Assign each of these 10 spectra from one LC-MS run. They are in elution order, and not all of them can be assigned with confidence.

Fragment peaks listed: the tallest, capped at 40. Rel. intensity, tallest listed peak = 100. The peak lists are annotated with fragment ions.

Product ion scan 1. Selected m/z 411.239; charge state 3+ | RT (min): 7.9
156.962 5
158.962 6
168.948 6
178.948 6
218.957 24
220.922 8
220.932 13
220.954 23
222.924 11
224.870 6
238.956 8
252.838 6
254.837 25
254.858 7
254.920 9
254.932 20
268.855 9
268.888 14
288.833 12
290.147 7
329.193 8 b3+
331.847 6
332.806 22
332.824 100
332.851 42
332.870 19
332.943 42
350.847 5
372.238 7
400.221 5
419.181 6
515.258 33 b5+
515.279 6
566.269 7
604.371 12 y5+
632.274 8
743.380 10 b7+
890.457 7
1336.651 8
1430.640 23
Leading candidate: RATADIDKLTK
Confidence in the match: more likely than not, 70%
Alternatives: n/a

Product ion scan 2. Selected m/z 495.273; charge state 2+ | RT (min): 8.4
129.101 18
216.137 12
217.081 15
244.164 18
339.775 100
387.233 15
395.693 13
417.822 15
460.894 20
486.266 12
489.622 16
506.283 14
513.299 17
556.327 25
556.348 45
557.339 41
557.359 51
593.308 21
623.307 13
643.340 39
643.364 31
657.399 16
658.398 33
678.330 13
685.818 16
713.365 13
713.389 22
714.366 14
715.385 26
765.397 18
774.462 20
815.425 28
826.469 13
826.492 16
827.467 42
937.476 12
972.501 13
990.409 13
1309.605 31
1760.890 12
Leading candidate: no confident match

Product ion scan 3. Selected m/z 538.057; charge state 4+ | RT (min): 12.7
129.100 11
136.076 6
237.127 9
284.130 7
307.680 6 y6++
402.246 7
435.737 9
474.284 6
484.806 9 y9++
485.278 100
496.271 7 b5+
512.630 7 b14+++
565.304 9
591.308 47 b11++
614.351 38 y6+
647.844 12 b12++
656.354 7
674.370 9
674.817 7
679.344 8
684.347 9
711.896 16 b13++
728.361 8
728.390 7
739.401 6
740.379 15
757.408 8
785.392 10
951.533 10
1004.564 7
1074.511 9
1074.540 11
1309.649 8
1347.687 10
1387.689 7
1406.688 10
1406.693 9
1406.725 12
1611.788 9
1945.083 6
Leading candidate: GNARPIRAETDLKLPADIAK
Confidence in the match: more likely than not, 80%
Alternatives: n/a

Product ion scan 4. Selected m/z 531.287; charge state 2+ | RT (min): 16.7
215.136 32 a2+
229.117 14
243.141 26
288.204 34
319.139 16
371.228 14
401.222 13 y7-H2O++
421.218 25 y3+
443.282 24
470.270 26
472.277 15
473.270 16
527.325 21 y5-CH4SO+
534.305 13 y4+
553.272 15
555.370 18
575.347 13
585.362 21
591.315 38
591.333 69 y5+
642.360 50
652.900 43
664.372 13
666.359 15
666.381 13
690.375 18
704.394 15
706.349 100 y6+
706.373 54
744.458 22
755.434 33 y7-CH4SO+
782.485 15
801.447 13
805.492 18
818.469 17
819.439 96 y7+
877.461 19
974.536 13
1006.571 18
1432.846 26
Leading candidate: ELLDGLM[+15.9949]VR
Confidence in the match: highly likely, 90%
Alternatives: n/a

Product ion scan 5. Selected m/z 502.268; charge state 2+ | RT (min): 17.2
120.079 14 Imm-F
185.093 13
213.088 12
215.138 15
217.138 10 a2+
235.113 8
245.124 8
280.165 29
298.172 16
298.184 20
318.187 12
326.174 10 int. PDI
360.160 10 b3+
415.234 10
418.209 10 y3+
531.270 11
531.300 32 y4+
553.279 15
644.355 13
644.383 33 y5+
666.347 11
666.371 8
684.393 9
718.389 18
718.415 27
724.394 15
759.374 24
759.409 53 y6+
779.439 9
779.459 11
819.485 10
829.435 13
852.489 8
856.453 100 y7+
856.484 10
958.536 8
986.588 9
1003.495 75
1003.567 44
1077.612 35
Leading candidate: FPDILQDR
Confidence in the match: more likely than not, 75%
Alternatives: n/a

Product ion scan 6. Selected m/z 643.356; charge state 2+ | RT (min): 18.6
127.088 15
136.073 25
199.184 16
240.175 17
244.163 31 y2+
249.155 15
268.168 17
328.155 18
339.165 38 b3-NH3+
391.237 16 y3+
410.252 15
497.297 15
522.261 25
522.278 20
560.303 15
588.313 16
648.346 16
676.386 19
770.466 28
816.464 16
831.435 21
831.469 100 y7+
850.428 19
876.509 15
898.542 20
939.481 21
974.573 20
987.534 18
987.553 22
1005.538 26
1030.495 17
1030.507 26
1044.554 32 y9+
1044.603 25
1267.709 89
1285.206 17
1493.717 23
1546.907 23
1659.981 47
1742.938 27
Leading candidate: QLNVPETLFPK
Confidence in the match: about even, 50%
Alternatives: n/a

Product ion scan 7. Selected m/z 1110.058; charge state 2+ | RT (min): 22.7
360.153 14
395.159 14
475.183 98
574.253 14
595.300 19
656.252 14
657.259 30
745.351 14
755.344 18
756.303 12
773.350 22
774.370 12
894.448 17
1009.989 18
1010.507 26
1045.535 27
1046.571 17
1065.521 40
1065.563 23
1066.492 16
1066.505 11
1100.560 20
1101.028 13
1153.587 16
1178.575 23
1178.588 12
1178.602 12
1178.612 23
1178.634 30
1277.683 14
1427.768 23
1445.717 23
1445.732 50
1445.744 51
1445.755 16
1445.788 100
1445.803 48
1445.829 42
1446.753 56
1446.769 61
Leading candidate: unidentified

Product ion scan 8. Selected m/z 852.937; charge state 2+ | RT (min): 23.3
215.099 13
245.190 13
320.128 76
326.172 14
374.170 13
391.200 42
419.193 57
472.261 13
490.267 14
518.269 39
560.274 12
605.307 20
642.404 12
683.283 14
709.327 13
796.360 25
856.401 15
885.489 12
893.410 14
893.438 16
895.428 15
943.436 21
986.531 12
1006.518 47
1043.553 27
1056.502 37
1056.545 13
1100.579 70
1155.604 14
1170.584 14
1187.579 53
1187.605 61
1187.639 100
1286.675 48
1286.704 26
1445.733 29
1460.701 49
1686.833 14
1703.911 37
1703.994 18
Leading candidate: no peptide assigned

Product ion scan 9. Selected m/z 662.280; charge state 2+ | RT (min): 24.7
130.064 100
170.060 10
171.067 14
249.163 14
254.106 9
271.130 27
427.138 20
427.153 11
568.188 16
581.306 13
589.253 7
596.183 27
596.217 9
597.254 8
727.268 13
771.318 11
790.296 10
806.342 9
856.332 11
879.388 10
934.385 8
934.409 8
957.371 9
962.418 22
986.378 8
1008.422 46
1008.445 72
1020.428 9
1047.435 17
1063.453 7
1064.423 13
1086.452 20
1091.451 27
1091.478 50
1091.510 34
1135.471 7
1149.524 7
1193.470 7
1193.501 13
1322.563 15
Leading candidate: no reliable match

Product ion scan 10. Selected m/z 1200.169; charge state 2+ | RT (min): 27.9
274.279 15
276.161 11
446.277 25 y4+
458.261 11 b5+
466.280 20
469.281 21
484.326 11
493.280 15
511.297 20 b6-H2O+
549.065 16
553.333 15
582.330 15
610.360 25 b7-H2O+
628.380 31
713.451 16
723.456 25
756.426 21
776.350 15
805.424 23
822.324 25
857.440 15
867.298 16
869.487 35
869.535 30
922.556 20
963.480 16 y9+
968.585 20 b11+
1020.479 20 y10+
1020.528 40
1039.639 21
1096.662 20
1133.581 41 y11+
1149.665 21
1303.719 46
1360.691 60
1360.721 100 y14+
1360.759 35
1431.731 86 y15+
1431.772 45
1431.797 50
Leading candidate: GSIVTAVIGAVAGGLLGSATEEGLTR
Confidence in the match: highly likely, 90%
Alternatives: n/a

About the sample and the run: The peptides result from digestion with trypsin. Acquired on Q Exactive HF.